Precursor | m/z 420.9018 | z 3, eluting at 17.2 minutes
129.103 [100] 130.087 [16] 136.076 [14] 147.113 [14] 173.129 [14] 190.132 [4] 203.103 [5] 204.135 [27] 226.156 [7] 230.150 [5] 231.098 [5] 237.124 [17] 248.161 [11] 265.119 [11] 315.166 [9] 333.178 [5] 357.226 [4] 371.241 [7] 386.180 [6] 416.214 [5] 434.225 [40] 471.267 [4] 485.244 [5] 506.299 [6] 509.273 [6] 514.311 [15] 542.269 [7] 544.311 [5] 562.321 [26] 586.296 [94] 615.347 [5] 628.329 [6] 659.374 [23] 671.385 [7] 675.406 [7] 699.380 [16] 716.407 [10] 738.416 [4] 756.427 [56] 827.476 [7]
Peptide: TVRNDLKTEGK - 0.99
Calculated monoisotopic mass: 1259.6834 Da
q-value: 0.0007
Stretches of unproven order: T1-R3
Peak identities:
ion	m/z
y1-H2O	129.103
y1-NH3	130.087
y1	147.113
a2	173.129
internal-TE-CO	203.103
y2	204.135
internal-KT	230.150
internal-TE	231.098
y3-H2O	315.166
y3	333.178
b3	357.226
internal-RND	386.180
y4-H2O	416.214
y4	434.225
b4	471.267
internal-VRND	485.244
y5-H2O	544.311
y5	562.321
b5	586.296
a6	671.385
y6	675.406
b6	699.380
b7	827.476

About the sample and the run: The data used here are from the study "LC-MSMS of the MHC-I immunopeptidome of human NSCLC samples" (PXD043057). Sample from Homo sapiens. No protease was added before measurement. Mass spectrometer used: orbitrap.